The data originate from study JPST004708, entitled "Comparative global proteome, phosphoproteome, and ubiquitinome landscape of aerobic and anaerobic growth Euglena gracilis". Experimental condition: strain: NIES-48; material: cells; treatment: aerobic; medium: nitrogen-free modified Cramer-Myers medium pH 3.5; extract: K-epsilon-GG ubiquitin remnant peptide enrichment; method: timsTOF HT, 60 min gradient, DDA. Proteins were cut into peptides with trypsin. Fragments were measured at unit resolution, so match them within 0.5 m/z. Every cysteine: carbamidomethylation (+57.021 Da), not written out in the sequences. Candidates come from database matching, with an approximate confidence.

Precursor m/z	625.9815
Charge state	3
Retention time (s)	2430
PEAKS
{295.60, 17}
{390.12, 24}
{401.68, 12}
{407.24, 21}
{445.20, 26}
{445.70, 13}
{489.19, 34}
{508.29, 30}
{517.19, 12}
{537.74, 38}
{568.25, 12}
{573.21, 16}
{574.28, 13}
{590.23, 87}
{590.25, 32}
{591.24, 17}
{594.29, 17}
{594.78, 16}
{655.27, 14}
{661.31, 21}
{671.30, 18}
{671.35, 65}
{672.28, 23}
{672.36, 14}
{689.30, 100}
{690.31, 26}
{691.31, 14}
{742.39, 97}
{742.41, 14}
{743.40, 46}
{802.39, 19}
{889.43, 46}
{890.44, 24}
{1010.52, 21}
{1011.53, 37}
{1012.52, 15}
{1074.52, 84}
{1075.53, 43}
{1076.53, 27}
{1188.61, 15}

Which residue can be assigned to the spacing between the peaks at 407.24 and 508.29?
The spacing comes out at 101.05. That corresponds to threonine (T), residue mass 101.05.

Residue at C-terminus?
Lysine, K.

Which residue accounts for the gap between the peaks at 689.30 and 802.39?
For a gap of 113.09, the match is leucine or isoleucine (L/I), with residue mass 113.08.

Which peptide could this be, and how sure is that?
  TVNQM[Oxidation]VIGGAM[Oxidation]AYTFLK | 99%

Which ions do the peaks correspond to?
* 407.24 = y3 +FLK
* 508.29 = y4 +T
* 671.35 = y5 +Y
* 742.39 = y6 +A
* 889.43 = y7 +M[Oxidation]
* 445.20 = y7²⁺
* 1074.52 = y10 +GGA
* 537.74 = y10²⁺
* 590.23 = b5
* 295.60 = b5²⁺
* 689.30 = b6 +V
* 802.39 = b7 +I
* 401.68 = b7²⁺
* 568.25 = b11²⁺
* 573.21 = b5-NH3
* 661.31 = a6
* 594.29 = y11²⁺ or b12-H2O²⁺
* 690.31 = b6 M+1
* 890.44 = y7 M+1
* 1075.53 = y10 M+1

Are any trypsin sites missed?
None present.

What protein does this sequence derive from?
Phosphoglycerate kinase (PGKS, Q66PT2), residues 221 to 237.

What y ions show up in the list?
y3, y4, y5, y6, y7 and y10.